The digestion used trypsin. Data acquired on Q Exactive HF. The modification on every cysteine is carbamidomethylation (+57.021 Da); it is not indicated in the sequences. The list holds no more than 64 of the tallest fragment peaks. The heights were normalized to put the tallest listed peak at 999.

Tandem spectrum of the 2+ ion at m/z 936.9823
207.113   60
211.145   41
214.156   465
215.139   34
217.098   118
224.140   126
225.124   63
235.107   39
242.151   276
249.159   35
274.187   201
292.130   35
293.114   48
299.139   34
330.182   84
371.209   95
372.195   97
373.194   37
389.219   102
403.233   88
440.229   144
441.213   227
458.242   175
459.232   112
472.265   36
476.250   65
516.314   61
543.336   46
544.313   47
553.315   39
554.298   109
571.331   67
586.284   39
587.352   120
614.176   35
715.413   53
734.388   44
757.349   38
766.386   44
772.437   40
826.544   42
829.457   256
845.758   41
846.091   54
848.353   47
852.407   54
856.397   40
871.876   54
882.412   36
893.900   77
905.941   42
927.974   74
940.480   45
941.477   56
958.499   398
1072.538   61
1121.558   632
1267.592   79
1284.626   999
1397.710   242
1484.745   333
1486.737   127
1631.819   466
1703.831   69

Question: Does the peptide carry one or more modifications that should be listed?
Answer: None.

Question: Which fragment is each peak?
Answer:
- int(FS-CO), 207.11
- a2, 214.16
- int(FS-H2O), 217.10
- b2-H2O, 224.14
- b2-NH3, 225.12
- int(FS), 235.11
- b2, 242.15
- y2, 274.19
- int(YE), 293.11
- b3-H2O, 371.21
- b3-NH3, 372.20
- b3, 389.22
- y3, 403.23
- b4-H2O, 458.24
- b4, 476.25
- y4, 516.31
- b5-H2O, 571.33
- y5, 587.35
- y6, 715.41
- b6-H2O, 734.39
- y7, 829.46
- prec-H2O 2+, 927.97
- y8-H2O, 940.48
- y8-NH3, 941.48
- y8, 958.50
- y9, 1121.56
- y10-NH3, 1267.59
- y10, 1284.63
- y11, 1397.71
- y12, 1484.75
- y13, 1631.82

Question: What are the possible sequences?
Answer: QIFSIYYENQALEVR [secure, 99%]

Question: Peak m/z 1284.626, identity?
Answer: The signal at m/z 1284.626 corresponds to y10, namely the last 10 residues (YYENQALEVR), charge 1+.